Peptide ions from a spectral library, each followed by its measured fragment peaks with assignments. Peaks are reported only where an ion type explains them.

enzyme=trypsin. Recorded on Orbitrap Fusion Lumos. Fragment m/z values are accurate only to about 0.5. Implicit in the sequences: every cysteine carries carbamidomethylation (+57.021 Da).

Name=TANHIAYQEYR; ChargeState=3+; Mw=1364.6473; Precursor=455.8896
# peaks
157.19: 16 y1-H2O
173.11: 7 b2
175.20: 16 y1
338.30: 53 y2
406.19: 15 b4-H2O or y6-H2O 2+
424.35: 37 b4
425.47: 9 b4 13C
467.32: 76 y3
537.36: 34 b5
540.49: 15 y8 2+
578.29: 58 y4-NH3
590.38: 22 b6-H2O
595.30: 85 y4
596.19: 10 y4 13C
608.35: 85 b6
633.01: 18 y10 2+
758.40: 61 y5
771.42: 20 b7
829.42: 100 y6
942.52: 51 y7
$$$$
Match confidence: 0.99

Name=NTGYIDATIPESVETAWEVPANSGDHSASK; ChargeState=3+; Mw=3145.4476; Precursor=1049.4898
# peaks
216.13: 8 b2
273.19: 7 b3
392.20: 2 y4
408.20: 7 a4
418.24: 3 b4-H2O
436.23: 7 b4
529.32: 8 y5
532.31: 3 b5-NH3
535.85: 7 y11 2+
549.30: 4 b5
664.42: 3 b6
701.36: 3 y7
718.31: 3 b7-NH3
818.42: 11 b8-H2O
836.57: 4 b8
902.49: 9 y9
931.53: 8 b9-H2O
973.52: 5 y10
1029.48: 11 b10-NH3
1052.51: 10 y11-H2O
1070.50: 100 y11
1099.83: 36 y21 2+
1152.63: 4 y12-NH3
1156.32: 5 y22 2+
1169.64: 24 y12
1281.64: 4 y13-NH3
1298.71: 22 y13
1356.29: 4 y26 2+
1484.70: 25 y14
1555.80: 10 y15
1656.78: 14 y16
1785.90: 9 y17
1885.06: 2 y18
$$$$
Match confidence: 0.99

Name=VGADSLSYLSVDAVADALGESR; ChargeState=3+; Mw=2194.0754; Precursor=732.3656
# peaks
262.22: 8 y2
343.23: 3 b4
373.23: 4 y3-H2O
391.31: 6 y3
448.31: 42 y4
525.34: 5 b6-H2O
561.36: 26 y5
630.46: 6 b7
632.41: 29 y6
640.07: 13 b13 2+
747.45: 62 y7
775.43: 9 b8-H2O
793.45: 17 b8
800.46: 7 y8-H2O
818.49: 100 y8
888.50: 9 b9-H2O
899.52: 3 y9-H2O
906.50: 23 b9
917.54: 29 y9
975.52: 22 b10-H2O or y19-H2O 2+
988.51: 14 y10
993.55: 10 b10
1074.58: 9 b11-H2O
1092.63: 6 b11
1103.56: 28 y11
1189.64: 3 b12-H2O
1202.68: 4 y12
1207.61: 30 b12
1260.68: 15 b13-H2O
1278.65: 28 b13
1289.71: 8 y13
$$$$
Match confidence: 0.99

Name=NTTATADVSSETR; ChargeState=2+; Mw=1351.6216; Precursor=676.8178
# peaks
175.11: 3 y1
188.20: 7 a2
198.18: 2 b2-H2O
216.15: 14 b2
276.30: 6 y2
299.13: 12 b3-H2O
317.22: 3 b3
370.20: 13 b4-H2O
405.26: 2 y3
471.27: 3 b5-H2O
489.33: 3 b5
492.26: 5 y4
542.36: 6 b6-H2O
560.48: 16 y11-H2O 2+ or b6
579.29: 31 y5
667.95: 9 prec-H2O 2+
793.41: 51 y7
864.43: 51 y8
947.50: 5 y9-H2O
965.47: 100 y9
1018.56: 7 y10-H2O
1036.53: 83 y10
1119.60: 10 y11-H2O
1137.56: 80 y11
$$$$
Match confidence: 0.99